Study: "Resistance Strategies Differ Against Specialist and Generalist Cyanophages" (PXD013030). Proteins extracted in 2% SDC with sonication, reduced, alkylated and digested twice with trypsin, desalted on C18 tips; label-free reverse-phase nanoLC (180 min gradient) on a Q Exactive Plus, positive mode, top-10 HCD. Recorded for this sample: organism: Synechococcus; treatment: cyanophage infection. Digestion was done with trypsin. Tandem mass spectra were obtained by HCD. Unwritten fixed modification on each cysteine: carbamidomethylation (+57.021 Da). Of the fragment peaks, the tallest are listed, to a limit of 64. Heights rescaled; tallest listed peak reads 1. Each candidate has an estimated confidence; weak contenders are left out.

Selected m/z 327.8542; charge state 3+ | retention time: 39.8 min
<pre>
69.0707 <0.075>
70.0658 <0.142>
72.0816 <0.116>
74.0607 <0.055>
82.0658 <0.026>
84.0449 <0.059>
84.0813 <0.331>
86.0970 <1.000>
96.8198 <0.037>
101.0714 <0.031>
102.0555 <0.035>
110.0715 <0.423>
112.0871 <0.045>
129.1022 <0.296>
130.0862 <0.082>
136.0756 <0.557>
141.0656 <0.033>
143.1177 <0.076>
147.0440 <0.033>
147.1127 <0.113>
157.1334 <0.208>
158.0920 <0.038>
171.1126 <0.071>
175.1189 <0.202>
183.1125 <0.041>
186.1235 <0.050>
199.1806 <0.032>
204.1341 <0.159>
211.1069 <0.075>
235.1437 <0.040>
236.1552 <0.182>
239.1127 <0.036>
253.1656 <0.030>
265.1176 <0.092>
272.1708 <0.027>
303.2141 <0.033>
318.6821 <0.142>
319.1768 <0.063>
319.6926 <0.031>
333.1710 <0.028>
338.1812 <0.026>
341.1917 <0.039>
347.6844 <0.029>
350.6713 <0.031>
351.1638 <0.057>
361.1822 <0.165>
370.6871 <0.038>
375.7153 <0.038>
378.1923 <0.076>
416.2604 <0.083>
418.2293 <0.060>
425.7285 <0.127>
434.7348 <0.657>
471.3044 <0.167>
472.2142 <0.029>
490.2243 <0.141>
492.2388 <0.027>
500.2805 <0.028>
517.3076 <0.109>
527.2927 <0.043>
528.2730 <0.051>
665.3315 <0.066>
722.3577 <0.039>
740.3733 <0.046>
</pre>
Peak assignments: y1+ +K = 147.1127, y1++ = 74.0607, y2+ +G = 204.1341, y3+ +H = 341.1917, y6++ +REE = 378.1923, y7++ +L = 434.7348, b7++ = 418.2293, y1-H2O+ = 129.1022, y1-NH3+ = 130.0862, y2-H2O+ = 186.1235, y7-H2O++ = 425.7285, a2+ = 199.1806, imm(E-H2O) = 84.0449, imm(K-NH3) = 84.0813, imm(L/I) = 86.0970, imm(E) = 102.0555, imm(H) = 110.0715, imm(R-NH3) = 112.0871
Match: ILREEHGK, 99%
Mods: none | Molecular formula: C42H72N14O13 | Share of listed intensity explained: 50% | Bond coverage: 5 of 7 | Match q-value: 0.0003 | Neutral mass: 980.541 Da